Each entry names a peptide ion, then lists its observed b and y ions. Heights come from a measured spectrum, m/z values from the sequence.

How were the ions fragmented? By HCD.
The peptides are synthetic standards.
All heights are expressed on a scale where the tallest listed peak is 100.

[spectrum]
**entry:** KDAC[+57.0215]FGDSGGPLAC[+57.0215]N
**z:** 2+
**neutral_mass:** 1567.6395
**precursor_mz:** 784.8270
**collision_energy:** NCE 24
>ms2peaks
m=293.091 i=100 <y2+>
m=1276.563 i=37 <b13+>
m=364.129 i=33 <y3+>
m=1205.526 i=29 <b12+>
m=638.785 i=28 <b13++>
m=718.800 i=20 <b14++>
m=574.265 i=18 <y5+>
m=603.266 i=17 <b12++>
m=995.389 i=17 <b10+>
m=622.265 i=13 <b5+>
m=794.314 i=12 <b7+>
m=546.724 i=11 <b11++>
m=475.197 i=10 <b4+>
m=631.287 i=8 <y6+>
m=688.308 i=6 <y7+>
m=775.340 i=6 <y8+>
m=881.346 i=6 <b8+>
m=938.367 i=6 <b9+>
m=947.389 i=6 <y10+>
m=133.061 i=5 <y1+>
m=315.166 i=4 <b3+>
m=679.287 i=4 <b6+>
m=1094.457 i=4 <y11+>
m=244.129 i=2 <b2+>
m=477.213 i=2 <y4+>
m=498.198 i=2 <b10++>
m=1092.442 i=1 <b11+>
m=1254.488 i=1 <y12+>

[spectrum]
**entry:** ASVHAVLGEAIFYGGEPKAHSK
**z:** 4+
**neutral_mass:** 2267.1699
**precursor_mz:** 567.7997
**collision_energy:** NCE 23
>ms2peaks
m=610.807 i=100 <y11++>
m=537.272 i=39 <y10++>
m=667.349 i=33 <y12++>
m=935.495 i=26 <b10+>
m=702.867 i=23 <y13++>
m=468.251 i=18 <b10++>
m=455.741 i=12 <y9++>
m=864.457 i=12 <b9+>
m=432.732 i=11 <b9++>
m=524.793 i=9 <b11++>
m=565.309 i=9 <b6+>
m=795.899 i=9 <y15++>
m=407.540 i=7 <y11+++>
m=445.235 i=7 <y12+++>
m=678.393 i=7 <b7+>
m=735.415 i=5 <b8+>
m=1048.579 i=5 <b11+>
m=468.914 i=4 <y13+++>
m=767.388 i=4 <y14++>
m=466.241 i=2 <b5+>
m=598.327 i=2 <b12++>

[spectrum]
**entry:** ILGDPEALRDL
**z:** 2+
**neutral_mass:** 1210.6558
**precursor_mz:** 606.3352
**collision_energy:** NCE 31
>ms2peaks
m=813.446 i=100 <y7+>
m=985.495 i=61 <y9+>
m=227.175 i=34 <b2+>
m=407.227 i=24 <y7++>
m=399.224 i=14 <b4+>
m=1098.579 i=13 <y10+>
m=587.351 i=8 <y5+>
m=928.473 i=6 <y8+>
m=284.197 i=5 <b3+>
m=716.394 i=5 <y6+>
m=403.230 i=3 <y3+>
m=516.314 i=3 <y4+>
m=549.793 i=3 <y10++>
m=464.740 i=2 <y8++>
m=132.102 i=1 <y1+>

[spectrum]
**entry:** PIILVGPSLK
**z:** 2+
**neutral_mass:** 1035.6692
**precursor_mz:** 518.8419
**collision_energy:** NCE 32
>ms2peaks
m=826.540 i=100 <y8+>
m=211.144 i=72 <b2+>
m=713.456 i=50 <y7+>
m=501.303 i=43 <y5+>
m=600.372 i=40 <y6+>
m=324.228 i=30 <b3+>
m=939.624 i=16 <y9+>
m=437.312 i=11 <b4+>
m=444.282 i=10 <y4+>
m=147.113 i=8 <y1+>
m=260.197 i=4 <y2+>
m=536.381 i=3 <b5+>
m=347.229 i=1 <y3+>